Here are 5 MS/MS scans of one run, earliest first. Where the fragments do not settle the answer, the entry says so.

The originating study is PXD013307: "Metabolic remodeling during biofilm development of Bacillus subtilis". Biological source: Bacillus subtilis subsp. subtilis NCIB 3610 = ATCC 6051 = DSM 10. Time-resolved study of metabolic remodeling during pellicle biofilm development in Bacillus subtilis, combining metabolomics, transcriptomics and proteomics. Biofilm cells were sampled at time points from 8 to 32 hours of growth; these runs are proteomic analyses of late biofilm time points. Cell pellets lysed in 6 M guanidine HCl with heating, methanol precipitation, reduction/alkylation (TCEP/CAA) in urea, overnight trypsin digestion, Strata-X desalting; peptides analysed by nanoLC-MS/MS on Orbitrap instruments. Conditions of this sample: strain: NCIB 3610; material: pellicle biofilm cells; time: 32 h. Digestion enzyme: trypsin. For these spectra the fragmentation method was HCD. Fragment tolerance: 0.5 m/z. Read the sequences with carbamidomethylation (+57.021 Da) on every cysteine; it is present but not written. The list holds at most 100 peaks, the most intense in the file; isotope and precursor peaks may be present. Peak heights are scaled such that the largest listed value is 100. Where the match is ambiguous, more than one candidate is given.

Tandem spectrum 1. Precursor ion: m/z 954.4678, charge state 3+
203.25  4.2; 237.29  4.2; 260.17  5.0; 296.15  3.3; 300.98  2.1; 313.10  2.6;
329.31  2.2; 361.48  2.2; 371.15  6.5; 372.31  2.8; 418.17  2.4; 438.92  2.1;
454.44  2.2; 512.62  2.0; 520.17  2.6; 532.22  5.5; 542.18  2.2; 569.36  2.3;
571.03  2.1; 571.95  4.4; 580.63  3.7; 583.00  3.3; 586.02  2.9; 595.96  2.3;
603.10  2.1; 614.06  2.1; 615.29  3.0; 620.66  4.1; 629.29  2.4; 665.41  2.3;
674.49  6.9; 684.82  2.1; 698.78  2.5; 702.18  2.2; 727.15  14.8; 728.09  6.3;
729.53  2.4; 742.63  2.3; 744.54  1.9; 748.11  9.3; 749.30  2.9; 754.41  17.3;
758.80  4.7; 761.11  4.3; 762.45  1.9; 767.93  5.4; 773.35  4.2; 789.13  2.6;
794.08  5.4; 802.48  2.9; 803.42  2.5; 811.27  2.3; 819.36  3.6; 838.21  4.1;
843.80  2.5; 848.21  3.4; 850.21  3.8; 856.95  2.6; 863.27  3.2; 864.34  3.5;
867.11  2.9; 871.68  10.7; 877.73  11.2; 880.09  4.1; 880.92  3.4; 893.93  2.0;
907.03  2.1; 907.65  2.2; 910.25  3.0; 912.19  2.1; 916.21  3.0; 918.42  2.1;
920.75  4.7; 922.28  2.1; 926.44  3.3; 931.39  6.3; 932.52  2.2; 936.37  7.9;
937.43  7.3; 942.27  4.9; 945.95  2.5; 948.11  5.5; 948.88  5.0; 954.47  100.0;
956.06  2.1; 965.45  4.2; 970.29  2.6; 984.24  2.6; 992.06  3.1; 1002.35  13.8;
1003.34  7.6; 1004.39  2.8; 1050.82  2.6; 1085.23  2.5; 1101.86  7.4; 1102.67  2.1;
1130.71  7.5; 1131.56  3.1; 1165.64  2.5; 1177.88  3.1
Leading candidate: ETPTGDPRGEATDHGTHVAGTVAANGTIK as its M+1 isotope
Certainty: secure
What each peak is: 754.41 (y23 3+), 1002.35 (y11), 877.73 (y27 3+), 1003.34 (y11 isotope), 1130.71 (y23 2+), 1101.86 (y12), 674.49 (y7), 931.39 (y10), 532.22 (y5), 948.11 (parent-H2O 3+), 260.17 (y2), 965.45 (b19 2+), 773.35 (y8), 698.78 (y15 2+), 418.17 (y4), 932.52 (y10 isotope), 1102.67 (y12 isotope)

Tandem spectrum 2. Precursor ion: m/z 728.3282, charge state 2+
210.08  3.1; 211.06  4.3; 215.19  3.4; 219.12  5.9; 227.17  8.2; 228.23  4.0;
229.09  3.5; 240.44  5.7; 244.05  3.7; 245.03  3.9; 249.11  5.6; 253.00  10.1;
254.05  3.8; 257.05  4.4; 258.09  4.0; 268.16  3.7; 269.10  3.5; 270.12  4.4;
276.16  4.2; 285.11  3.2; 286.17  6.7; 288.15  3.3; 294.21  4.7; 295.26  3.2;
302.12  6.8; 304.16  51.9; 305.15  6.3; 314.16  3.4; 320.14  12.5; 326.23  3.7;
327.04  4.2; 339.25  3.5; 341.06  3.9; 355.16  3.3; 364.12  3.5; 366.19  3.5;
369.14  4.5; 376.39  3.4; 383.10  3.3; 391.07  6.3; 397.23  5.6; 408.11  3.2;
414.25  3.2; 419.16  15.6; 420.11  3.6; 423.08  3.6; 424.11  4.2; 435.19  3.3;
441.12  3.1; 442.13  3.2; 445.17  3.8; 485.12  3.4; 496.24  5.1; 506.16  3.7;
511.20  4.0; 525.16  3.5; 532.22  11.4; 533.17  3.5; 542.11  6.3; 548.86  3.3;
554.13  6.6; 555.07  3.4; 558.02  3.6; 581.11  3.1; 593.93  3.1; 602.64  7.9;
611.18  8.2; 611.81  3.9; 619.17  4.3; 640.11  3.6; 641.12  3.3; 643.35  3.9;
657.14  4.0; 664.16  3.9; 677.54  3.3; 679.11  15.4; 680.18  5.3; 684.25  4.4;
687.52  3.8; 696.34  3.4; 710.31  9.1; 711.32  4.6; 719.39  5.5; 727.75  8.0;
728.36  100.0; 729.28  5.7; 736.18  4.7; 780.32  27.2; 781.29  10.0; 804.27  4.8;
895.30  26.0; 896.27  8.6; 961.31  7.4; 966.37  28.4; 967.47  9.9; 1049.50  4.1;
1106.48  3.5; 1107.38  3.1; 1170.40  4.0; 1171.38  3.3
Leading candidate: GLN(+0.98)GM(+15.99)ADTFIDER
Certainty: uncertain
What each peak is: 304.16 (y2), 966.37 (y8), 780.32 (y6), 895.30 (y7), 419.16 (y3), 532.22 (y4), 781.29 (y6 isotope), 967.47 (y8 isotope), 896.27 (y7 isotope), 286.17 (b3), 719.39 (parent-H2O 2+), 1170.40 (y10), 326.23 (b4-NH3), 268.16 (b3-H2O), 420.11 (y3 isotope), 1171.38 (y10 isotope)

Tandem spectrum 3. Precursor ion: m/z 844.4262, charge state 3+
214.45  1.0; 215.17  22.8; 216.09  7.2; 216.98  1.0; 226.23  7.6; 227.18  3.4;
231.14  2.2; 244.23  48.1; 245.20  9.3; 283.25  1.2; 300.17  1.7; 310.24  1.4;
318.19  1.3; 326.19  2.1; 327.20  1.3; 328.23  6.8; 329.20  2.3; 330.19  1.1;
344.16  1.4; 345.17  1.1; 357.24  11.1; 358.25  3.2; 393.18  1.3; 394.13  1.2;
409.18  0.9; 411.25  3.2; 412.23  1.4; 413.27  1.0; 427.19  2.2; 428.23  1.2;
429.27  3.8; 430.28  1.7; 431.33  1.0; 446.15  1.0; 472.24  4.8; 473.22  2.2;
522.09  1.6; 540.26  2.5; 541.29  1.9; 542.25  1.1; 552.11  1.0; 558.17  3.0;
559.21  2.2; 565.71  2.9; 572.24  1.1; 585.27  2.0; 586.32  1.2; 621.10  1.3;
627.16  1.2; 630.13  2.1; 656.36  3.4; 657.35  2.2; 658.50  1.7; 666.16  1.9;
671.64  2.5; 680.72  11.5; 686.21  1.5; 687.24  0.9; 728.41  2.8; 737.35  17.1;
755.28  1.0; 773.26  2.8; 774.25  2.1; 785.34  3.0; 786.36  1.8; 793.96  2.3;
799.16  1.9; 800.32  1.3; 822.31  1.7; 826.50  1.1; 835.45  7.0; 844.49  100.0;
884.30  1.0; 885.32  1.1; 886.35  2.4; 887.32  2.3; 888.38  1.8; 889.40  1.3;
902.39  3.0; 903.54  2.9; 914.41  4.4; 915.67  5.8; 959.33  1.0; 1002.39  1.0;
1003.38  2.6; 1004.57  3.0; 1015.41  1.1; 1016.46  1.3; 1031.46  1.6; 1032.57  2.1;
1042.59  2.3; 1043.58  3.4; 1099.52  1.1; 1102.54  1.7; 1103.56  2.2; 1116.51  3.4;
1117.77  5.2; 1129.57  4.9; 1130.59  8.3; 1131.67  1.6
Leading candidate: unassigned

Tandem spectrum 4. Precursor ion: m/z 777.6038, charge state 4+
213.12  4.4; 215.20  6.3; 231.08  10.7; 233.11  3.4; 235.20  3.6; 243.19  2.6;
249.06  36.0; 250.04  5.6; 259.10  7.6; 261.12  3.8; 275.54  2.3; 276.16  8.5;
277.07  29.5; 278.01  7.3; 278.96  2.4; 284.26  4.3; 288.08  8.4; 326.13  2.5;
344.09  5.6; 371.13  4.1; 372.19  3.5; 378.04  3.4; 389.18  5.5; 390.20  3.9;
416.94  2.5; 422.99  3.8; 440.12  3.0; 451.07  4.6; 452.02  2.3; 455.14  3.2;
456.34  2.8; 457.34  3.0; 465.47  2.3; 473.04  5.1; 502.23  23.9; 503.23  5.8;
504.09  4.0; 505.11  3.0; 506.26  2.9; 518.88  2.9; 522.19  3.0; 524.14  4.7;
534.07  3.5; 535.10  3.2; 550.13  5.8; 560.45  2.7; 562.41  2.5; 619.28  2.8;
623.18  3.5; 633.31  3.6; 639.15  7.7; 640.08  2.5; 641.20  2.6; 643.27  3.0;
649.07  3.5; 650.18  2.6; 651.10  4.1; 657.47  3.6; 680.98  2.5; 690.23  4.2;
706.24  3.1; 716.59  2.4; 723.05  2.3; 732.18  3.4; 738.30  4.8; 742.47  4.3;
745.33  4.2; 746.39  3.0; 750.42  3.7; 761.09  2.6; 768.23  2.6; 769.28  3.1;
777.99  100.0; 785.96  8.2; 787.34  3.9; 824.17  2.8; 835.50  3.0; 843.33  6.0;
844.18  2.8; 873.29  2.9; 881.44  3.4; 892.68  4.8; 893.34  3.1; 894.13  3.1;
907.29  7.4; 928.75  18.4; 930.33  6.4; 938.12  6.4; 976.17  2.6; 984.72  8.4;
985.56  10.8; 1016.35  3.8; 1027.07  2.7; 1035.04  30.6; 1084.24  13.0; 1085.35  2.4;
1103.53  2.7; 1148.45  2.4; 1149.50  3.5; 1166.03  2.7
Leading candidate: no confident match

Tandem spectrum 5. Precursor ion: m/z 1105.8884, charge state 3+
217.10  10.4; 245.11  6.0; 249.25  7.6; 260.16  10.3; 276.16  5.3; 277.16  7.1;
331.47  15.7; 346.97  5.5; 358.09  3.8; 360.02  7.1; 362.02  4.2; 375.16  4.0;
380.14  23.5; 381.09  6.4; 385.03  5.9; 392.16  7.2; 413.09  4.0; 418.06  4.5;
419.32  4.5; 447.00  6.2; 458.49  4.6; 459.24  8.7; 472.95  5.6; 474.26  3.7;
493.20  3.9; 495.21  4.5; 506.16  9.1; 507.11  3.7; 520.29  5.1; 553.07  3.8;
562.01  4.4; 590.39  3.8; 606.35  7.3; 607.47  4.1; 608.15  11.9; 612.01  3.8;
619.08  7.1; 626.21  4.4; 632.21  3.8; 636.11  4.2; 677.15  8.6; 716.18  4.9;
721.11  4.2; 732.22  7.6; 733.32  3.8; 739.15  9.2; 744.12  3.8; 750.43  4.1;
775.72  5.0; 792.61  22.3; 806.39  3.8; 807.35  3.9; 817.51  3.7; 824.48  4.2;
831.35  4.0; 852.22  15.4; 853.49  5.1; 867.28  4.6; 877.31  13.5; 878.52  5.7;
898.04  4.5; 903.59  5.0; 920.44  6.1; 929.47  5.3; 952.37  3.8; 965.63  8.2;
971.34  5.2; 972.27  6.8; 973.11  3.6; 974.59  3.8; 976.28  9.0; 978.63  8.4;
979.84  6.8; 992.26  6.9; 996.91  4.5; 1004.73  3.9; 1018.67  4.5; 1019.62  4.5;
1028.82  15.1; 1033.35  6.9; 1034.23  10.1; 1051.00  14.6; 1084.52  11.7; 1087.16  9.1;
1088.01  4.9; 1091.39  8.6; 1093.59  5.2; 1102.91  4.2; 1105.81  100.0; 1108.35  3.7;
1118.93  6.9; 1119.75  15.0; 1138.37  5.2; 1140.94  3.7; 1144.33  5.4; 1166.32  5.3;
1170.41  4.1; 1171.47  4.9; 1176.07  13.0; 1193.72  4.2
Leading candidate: TDYIDMLLIHRPDPLM(+15.99)DPEGVAEAFQALK as its M+1 isotope
Certainty: secure
What each peak is: 380.14 (b3), 792.61 (b13 2+), 852.22 (b7), 1028.82 (b17 2+), 1051.00 (y19 2+), 877.31 (y8), 1176.07 (y21 2+), 608.15 (b5), 217.10 (b2), 260.16 (y2), 739.15 (b6), 976.28 (y9), 459.24 (y4), 677.15 (y6), 606.35 (y5), 1118.93 (y20 2+), 1033.35 (y10), 381.09 (b3 isotope), 362.02 (b3-H2O), 493.20 (b4), 806.39 (y7)